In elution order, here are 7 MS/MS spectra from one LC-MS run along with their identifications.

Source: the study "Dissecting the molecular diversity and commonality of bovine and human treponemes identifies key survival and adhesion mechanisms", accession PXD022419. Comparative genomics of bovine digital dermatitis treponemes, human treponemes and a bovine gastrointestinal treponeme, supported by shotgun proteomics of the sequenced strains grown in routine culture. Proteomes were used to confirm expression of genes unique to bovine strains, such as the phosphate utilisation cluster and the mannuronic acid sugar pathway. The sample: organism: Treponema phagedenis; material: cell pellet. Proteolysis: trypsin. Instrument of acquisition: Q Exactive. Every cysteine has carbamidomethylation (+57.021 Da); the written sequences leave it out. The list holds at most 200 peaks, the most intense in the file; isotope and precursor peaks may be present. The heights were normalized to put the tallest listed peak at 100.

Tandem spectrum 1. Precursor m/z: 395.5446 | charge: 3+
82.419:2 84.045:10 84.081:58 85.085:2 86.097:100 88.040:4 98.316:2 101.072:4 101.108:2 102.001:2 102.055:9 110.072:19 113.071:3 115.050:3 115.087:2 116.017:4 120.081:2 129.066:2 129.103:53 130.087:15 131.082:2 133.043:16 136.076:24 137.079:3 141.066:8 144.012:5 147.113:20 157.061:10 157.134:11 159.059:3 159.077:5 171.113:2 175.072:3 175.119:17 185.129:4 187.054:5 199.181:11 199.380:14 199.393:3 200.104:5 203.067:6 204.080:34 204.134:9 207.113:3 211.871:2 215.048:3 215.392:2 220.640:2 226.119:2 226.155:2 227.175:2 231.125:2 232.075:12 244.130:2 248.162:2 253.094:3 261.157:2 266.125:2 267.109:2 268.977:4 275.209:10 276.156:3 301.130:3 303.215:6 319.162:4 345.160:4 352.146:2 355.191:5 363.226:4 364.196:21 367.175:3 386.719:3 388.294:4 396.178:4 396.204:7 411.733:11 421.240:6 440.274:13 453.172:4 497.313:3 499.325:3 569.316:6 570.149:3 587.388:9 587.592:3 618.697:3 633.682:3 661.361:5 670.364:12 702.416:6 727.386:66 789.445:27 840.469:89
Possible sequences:
* CAILGTEHKR, probability 0.99
Molecular formula: C49H85N17O15S | Calculated monoisotopic mass: 1183.6132 Da | Error: -1.0 ppm | Neutral mass: 1183.612 Da
What each peak is:
175.119  y1
303.215  y2
440.274  y3
220.640  y3^2+
569.316  y4
670.364  y5
727.386  y6
364.196  y6^2+
840.469  y7
232.075  b2
345.160  b3
276.156  y4-H2O^2+
355.191  y6-H2O^2+
411.733  y7-H2O^2+
133.043  a1
204.080  a2
131.082  GT-CO internal
141.066  GT-H2O internal
157.134  AI-CO internal
159.077  GT internal
171.113  LG internal
185.129  AI internal
199.181  IL-CO internal
227.175  IL internal
267.109  EH internal
84.045  Imm-E-H2O
84.081  Imm-K-NH3
86.097  Imm-L/I
101.108  Imm-K
102.055  Imm-E
110.072  Imm-H
85.085  Imm-K-NH3 iso1

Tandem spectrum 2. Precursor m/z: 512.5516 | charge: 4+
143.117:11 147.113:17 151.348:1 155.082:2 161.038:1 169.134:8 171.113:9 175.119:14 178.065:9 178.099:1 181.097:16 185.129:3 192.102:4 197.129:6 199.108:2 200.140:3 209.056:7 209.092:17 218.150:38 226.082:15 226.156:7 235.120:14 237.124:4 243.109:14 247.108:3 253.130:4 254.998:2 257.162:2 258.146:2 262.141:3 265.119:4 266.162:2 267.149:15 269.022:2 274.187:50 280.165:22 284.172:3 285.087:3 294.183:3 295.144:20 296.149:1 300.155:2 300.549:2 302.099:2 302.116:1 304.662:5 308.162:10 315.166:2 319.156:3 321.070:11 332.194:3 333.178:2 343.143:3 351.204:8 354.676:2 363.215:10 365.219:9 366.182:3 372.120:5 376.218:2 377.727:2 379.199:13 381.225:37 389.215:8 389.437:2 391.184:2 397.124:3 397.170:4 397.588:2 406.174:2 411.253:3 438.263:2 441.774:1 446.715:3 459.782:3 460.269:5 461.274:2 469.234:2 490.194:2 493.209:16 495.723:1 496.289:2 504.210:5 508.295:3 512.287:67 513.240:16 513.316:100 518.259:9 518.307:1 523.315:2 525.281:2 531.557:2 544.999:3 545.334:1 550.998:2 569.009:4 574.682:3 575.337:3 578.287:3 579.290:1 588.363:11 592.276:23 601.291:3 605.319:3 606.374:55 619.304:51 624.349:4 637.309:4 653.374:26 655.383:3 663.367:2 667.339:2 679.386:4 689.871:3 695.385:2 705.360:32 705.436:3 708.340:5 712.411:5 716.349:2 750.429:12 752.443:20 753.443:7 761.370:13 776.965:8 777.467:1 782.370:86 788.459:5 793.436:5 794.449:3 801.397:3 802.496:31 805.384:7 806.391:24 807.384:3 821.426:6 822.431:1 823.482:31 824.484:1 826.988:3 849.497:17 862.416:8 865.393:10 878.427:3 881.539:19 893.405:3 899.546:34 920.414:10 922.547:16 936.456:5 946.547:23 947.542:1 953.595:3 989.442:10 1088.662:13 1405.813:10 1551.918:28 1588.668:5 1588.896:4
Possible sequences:
* EPVAVAARPEKPPVPKPHK, probability 0.99
Molecular formula: C94H155N27O24 | Calculated monoisotopic mass: 2046.1738 Da | Error: +1.7 ppm | Neutral mass: 2046.177 Da
What each peak is:
147.113  y1
284.172  y2
381.225  y3
606.374  y5
705.436  y6
802.496  y7
899.546  y8
1551.918  y14
550.998  y15^3+
574.682  y16^3+
794.449  b8
266.162  y2-H2O
267.149  y2-NH3
363.215  y3-H2O
209.092  b2-H2O
308.162  b3-H2O
379.199  b4-H2O
389.215  b8-NH3^2+
663.367  b13-NH3^2+
712.411  b14-H2O^2+
199.108  a2
508.295  parent-NH3^4+
294.183  PPV internal
460.269  PKPH internal
461.274  PKPH internal iso1
Probable co-eluting peptide: NQYTEDVR/2 at m/z 512.74, with y1 175.119, b2 243.109, y2 274.187, b3 406.174, y4 518.259, y5 619.304, y6 782.370

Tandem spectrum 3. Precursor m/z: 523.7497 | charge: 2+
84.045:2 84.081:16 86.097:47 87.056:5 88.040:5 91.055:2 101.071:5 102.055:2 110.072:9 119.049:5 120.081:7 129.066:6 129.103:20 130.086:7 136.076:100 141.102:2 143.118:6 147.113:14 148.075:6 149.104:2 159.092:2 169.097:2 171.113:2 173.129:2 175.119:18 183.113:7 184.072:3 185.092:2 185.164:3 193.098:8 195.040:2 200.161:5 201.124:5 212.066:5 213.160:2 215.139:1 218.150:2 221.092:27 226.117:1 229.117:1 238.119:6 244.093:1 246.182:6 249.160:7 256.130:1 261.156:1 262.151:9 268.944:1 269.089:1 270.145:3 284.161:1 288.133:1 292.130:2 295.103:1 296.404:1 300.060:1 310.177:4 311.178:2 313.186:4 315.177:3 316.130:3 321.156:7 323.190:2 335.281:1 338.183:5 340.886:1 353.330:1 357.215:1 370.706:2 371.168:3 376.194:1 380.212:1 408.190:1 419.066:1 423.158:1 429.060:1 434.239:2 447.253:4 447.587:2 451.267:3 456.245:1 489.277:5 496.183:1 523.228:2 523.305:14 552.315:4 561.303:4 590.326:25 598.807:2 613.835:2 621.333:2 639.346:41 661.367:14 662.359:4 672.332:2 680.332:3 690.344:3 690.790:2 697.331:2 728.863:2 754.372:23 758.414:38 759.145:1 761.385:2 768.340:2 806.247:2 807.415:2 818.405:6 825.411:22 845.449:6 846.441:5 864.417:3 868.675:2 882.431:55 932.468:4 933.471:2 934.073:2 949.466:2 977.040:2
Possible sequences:
* NNGAEWEVK, probability 0.90
Molecular formula: C45H67N13O16 | Calculated monoisotopic mass: 1045.4829 Da | Error: +1.9 ppm | Neutral mass: 1045.485 Da
What each peak is:
147.113  y1
246.182  y2
561.303  y4
690.344  y5
761.385  y6
818.405  y7
129.103  y1-H2O
130.086  y1-NH3
357.215  y3-H2O
672.332  y5-H2O
212.066  b2-NH3
269.089  b3-NH3
87.056  a1
84.045  Imm-E-H2O
84.081  Imm-K-NH3
102.055  Imm-E
159.092  Imm-W

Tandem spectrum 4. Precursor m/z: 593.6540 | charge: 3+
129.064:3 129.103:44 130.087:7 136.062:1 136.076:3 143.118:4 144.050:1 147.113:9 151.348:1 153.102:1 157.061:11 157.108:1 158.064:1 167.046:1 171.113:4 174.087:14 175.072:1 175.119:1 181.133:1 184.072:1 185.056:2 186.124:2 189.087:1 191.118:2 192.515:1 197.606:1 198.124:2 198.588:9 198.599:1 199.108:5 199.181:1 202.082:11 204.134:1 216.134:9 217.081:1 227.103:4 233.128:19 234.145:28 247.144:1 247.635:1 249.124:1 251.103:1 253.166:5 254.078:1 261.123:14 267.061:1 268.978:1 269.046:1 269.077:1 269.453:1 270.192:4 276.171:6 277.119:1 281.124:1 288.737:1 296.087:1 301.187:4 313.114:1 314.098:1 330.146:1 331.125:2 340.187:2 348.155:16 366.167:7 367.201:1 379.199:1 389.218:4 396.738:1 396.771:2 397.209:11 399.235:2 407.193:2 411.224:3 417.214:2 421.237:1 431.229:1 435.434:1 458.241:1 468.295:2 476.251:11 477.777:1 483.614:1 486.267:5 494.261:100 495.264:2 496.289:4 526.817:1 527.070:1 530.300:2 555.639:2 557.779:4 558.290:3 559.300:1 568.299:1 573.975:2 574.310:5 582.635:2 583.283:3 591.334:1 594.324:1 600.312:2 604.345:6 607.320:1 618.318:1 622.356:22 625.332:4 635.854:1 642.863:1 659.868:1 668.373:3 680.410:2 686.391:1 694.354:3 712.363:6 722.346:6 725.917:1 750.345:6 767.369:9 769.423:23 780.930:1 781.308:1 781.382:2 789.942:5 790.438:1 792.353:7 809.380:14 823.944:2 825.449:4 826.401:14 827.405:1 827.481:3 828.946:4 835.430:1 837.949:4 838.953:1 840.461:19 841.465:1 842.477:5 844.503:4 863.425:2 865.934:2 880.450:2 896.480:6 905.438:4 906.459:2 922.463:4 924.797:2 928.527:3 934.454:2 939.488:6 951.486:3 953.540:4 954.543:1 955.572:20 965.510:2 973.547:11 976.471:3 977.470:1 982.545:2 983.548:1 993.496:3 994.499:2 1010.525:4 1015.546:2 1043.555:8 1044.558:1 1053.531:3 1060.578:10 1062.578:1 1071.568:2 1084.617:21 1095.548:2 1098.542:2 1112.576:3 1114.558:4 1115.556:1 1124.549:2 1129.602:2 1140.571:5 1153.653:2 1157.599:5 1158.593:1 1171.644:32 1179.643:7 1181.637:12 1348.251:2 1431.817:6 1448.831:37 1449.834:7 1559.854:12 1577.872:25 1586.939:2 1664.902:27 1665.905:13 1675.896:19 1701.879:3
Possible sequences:
* NSELRPELAFKPYSK, probability 0.99
Molecular formula: C81H127N21O24 | Calculated monoisotopic mass: 1777.9363 Da | Error: +2.2 ppm | Neutral mass: 1777.940 Da
What each peak is:
147.113  y1
234.145  y2
397.209  y3
199.108  y3^2+
494.261  y4
247.635  y4^2+
622.356  y5
769.423  y6
840.461  y7
953.540  y8
1179.643  y10
668.373  y11^2+
1448.831  y12
483.614  y12^3+
1577.872  y13
1664.902  y14
555.639  y14^3+
202.082  b2
331.125  b3
600.312  b5
826.401  b7
939.488  b8
1010.525  b9
1157.599  b10
129.103  y1-H2O
130.087  y1-NH3
216.134  y2-H2O
379.199  y3-H2O
476.251  y4-H2O
604.345  y5-H2O
659.868  y11-NH3^2+
1559.854  y13-H2O
780.930  y13-NH3^2+
823.944  y14-H2O^2+
184.072  b2-H2O
185.056  b2-NH3
313.114  b3-H2O
314.098  b3-NH3
583.283  b5-NH3
809.380  b7-NH3
922.463  b8-NH3
993.496  b9-NH3
1140.571  b10-NH3
174.087  a2
1129.602  a10
189.087  SE-CO internal
217.081  SE internal
227.103  PE internal
233.128  PY-CO internal
251.103  YS internal
261.123  PY internal
270.192  LR internal
276.171  FK internal
330.146  PYS-H2O internal
340.187  PEL internal
348.155  PYS internal
389.218  KPY internal
399.235  ELR internal
411.224  PELA internal
486.267  SELR internal
496.289  ELRP internal
558.290  PELAF internal
686.391  PELAFK internal
136.076  Imm-Y
495.264  y4 iso1
827.405  b7 iso1
841.465  y7 iso1
954.543  y8 iso1
994.499  b9-NH3 iso1
1158.593  b10 iso1
1449.834  y12 iso1
1665.905  y14 iso1

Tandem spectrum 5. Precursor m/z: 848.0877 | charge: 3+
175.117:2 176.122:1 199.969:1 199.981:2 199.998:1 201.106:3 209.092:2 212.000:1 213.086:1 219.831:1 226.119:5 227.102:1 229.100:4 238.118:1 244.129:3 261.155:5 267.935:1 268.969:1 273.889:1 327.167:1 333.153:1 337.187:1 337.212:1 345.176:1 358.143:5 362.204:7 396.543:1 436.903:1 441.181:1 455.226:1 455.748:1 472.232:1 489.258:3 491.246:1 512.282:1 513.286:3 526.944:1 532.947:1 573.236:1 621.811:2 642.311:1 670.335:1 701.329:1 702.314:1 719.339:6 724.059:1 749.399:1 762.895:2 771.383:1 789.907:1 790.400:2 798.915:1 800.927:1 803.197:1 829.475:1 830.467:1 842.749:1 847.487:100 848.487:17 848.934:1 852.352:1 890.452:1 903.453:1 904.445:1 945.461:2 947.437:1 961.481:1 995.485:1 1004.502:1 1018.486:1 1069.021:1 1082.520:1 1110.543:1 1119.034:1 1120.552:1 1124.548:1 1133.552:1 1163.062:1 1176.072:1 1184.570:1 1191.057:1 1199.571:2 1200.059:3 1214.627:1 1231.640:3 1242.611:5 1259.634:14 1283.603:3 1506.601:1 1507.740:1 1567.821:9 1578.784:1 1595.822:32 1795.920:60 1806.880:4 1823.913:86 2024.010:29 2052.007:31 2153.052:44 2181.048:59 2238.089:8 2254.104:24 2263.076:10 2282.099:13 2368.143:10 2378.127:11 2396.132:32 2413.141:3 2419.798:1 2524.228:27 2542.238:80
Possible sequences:
* QGFRPQGGFAGRPPAAPMPMETNK, probability 0.90
Molecular formula: C111H172N34O31S2 | Calculated monoisotopic mass: 2541.2369 Da | Error: +1.7 ppm | Neutral mass: 2541.241 Da
What each peak is:
261.155  y2
362.204  y3
491.246  y4
719.339  y6
947.437  y8
1283.603  y12
642.311  y12^2+
333.153  b3
489.258  b4
771.383  b7
1259.634  b12
762.895  b15^2+
1595.822  b16
1823.913  b18
2052.007  b20
2181.048  b21
2282.099  b22
2396.132  b23
244.129  y2-NH3
345.176  y3-NH3
701.329  y6-H2O
702.314  y6-NH3
472.232  b4-NH3
1242.611  b12-NH3
621.811  b12-NH3^2+
670.335  b13-NH3^2+
1578.784  b16-NH3
789.907  b16-NH3^2+
1806.880  b18-NH3
903.453  b18-H2O^2+
1082.520  b21-NH3^2+
2378.127  b23-H2O
1231.640  a12
1567.821  a16
1795.920  a18
2024.010  a20
2153.052  a21
2254.104  a22
2368.143  a23
2542.238  parent
201.106  PM-CO internal
226.119  PQ internal
229.100  PM internal
337.187  PPAA internal
358.143  PME internal
573.236  PMETN internal

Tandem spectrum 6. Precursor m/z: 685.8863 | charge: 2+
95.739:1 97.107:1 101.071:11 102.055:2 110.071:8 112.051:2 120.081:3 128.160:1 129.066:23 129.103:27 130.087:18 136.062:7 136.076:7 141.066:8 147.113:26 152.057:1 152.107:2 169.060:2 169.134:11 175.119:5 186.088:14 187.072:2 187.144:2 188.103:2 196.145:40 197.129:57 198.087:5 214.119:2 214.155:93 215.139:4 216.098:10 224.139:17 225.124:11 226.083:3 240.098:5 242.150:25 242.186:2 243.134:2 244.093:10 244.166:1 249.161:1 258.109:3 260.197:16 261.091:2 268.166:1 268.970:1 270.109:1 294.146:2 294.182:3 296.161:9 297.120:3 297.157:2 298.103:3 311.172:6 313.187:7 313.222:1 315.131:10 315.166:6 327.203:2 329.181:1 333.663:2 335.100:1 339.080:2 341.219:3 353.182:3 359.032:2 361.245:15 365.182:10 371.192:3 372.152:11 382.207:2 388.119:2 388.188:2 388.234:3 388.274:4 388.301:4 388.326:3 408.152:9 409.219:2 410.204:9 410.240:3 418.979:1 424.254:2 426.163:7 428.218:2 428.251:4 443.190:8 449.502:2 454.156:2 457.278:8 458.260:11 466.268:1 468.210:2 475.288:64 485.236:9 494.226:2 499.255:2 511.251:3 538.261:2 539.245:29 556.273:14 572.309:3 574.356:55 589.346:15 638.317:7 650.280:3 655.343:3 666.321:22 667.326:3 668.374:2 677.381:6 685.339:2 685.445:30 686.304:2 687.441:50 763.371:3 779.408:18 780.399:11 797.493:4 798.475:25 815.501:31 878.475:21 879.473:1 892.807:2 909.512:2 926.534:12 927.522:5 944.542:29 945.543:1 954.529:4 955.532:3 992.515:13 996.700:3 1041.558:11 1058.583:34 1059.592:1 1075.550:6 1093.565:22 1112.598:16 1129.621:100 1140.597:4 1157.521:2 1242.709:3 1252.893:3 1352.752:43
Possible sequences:
* QIANEQLVNTLK, probability 0.99
Molecular formula: C59H103N17O20 | Calculated monoisotopic mass: 1369.7565 Da | Error: +1.1 ppm | Neutral mass: 1369.758 Da
What each peak is:
147.113  y1
260.197  y2
361.245  y3
475.288  y4
574.356  y5
815.501  y7
944.542  y8
1058.583  y9
1129.621  y10
1242.709  y11
242.150  b2
313.187  b3
556.273  b5
129.103  y1-H2O
130.087  y1-NH3
242.186  y2-H2O
457.278  y4-H2O
458.260  y4-NH3
797.493  y7-H2O
798.475  y7-NH3
926.534  y8-H2O
927.522  y8-NH3
1041.558  y9-NH3
1112.598  y10-NH3
224.139  b2-H2O
225.124  b2-NH3
296.161  b3-NH3
409.219  b4-H2O
410.204  b4-NH3
538.261  b5-H2O
539.245  b5-NH3
666.321  b6-H2O
779.408  b7-H2O
878.475  b8-H2O
992.515  b9-H2O
1093.565  b10-H2O
101.071  a1
214.155  a2
186.088  AN internal
187.144  TL-CO internal
188.103  NT-CO internal
197.129  TL-H2O internal
198.087  NT-H2O internal
214.119  VN internal
215.139  TL internal
216.098  NT internal
226.083  NE-H2O internal
240.098  EQ-H2O internal
244.093  NE internal
258.109  EQ internal
297.120  ANE-H2O internal
297.157  VNT-H2O internal
311.172  NTL-H2O internal
315.131  ANE internal
315.166  VNT internal
327.203  LVN internal
329.181  NTL internal
341.219  QLV internal
353.182  EQL-H2O internal
371.192  EQL internal
372.152  NEQ internal
428.251  LVNT internal
443.190  ANEQ internal
485.236  NEQL internal
102.055  Imm-E
667.326  b6-H2O iso1
879.473  b8-H2O iso1
945.543  y8 iso1
1059.592  y9 iso1

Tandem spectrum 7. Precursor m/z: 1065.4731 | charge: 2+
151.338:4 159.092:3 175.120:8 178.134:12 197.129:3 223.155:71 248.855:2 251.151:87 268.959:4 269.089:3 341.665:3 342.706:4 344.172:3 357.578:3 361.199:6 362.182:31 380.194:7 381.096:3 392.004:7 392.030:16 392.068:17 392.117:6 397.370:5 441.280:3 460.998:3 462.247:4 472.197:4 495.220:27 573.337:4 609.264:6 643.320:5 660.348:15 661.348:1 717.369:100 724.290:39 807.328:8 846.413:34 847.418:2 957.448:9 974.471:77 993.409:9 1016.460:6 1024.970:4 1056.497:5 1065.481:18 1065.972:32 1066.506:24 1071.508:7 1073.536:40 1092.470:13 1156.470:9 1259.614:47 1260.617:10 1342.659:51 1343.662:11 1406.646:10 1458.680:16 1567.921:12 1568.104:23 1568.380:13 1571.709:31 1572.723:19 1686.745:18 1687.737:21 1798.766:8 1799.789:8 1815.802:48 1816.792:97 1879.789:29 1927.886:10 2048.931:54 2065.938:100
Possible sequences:
* HLEDNDM(+15.99)WVQEGPTTWR, probability 0.99
Molecular formula: C92H132N26O31S | Calculated monoisotopic mass: 2128.9273 Da | Error: +2.1 ppm | Neutral mass: 2128.932 Da
What each peak is:
175.120  y1
361.199  y2
462.247  y3
660.348  y5
717.369  y6
846.413  y7
974.471  y8
1073.536  y9
1259.614  y10
1406.646  y11
1879.789  y15
251.151  b2
380.194  b3
495.220  b4
609.264  b5
724.290  b6
1156.470  b9
344.172  y2-NH3
643.320  y5-NH3
957.448  y8-NH3
1342.659  y11-CH4SO
1686.745  y14-CH4SO
1815.802  y15-CH4SO
362.182  b3-H2O
807.328  b7-CH4SO
993.409  b8-CH4SO
1092.470  b9-CH4SO
223.155  a2
159.092  Imm-W
661.348  y5 iso1
847.418  y7 iso1
1260.617  y10 iso1
1343.662  y11-CH4SO iso1
1687.737  y14-CH4SO iso1
1816.792  y15-CH4SO iso1